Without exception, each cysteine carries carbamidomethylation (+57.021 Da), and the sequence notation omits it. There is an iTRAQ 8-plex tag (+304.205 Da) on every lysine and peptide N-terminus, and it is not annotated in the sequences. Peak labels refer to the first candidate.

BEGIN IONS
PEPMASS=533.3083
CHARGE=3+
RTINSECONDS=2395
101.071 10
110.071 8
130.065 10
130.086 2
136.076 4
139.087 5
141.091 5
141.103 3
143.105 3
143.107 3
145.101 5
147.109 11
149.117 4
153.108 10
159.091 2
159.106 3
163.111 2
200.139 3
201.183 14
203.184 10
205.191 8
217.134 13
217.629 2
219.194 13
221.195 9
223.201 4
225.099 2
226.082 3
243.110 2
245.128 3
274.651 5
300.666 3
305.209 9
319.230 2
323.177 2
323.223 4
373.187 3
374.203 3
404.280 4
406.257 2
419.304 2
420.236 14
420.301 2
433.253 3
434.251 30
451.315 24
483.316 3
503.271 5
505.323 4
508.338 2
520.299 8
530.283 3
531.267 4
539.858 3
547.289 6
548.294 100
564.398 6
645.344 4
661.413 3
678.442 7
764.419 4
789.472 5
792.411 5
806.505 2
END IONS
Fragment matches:
y1: 451.315
y2: 564.398
y3: 678.442
y4: 806.505
b1: 434.251
b2: 548.294
b3: 645.344
b4: 792.411
y3-NH3: 661.413
y4-NH3: 789.472
b2-H2O: 530.283
b2-NH3: 531.267
a1: 406.257
a2: 520.299
a4: 764.419
internal PF-CO: 217.134
internal PF: 245.128
internal PFQ: 373.187
Imm-Q: 101.071
intact tag: 305.209
Best hit: ENPFQNLK
P(correct): 99%
Competing matches: none
Modifications: only the fixed ones | Mass error: -3.4 ppm | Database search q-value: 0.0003 | Measured neutral mass: 1596.903 Da | Order not shown by the fragments: none

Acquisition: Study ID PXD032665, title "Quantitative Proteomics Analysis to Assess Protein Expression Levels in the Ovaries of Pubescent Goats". The sample comes from Capra hircus. Experimental condition: strain: Anhui white goat; material: ovary; itraq mix: prepubertal and pubertal ovaries. Digest: trypsin. Which instrument? Q Exactive HF.